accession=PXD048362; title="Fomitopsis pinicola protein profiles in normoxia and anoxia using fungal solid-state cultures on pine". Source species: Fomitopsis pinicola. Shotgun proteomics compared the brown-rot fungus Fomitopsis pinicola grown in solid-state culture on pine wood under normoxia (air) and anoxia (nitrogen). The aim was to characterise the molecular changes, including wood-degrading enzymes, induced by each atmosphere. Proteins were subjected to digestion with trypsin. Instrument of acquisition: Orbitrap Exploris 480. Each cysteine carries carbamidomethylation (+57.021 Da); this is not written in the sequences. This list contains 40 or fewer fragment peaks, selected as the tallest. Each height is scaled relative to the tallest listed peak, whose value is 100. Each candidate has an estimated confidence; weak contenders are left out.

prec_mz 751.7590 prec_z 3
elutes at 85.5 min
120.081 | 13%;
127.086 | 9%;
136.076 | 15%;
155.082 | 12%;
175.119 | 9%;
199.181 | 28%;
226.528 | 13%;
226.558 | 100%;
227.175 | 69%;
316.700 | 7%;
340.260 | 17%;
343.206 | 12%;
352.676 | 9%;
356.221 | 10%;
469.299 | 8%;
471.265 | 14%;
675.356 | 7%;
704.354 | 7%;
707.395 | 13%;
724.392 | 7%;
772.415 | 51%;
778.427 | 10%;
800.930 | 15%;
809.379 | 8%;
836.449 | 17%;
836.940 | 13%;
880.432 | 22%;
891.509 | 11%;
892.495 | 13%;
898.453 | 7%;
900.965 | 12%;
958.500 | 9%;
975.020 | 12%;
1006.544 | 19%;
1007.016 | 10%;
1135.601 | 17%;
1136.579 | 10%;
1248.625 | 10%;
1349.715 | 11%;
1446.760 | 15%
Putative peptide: ILIIEAGPPTLEDLAHVQPAR
ID confidence: 99%
Mods: none
Mass error: +1.0 ppm
Cleavages seen: 16 of 20
Protein match: Glucose-methanol-choline oxidoreductase N-terminal domain-containing protein (FOMPIDRAFT_1031171, S8E243)
Residues: 36-56
Precursor neutral mass: 2252.255 Da
Residues whose order the peaks leave open: T10-L11, H16-V17, P19-A20
Ions assigned: 175.119 [y1], 343.206 [y3], 471.265 [y4], 707.395 [y6], 778.427 [y7], 891.509 [y8], 1006.544 [y9], 1135.601 [y10], 1349.715 [y12], 675.356 [y12 2+], 1446.760 [y13], 772.415 [y14 2+], 800.930 [y15 2+], 836.449 [y16 2+], 900.965 [y17 2+], 227.175 [b2], 340.260 [b3], 199.181 [a2], 127.086 [int. GP-CO], 155.082 [int. GP], 356.221 [int. IIE], 469.299 [int. LIIE]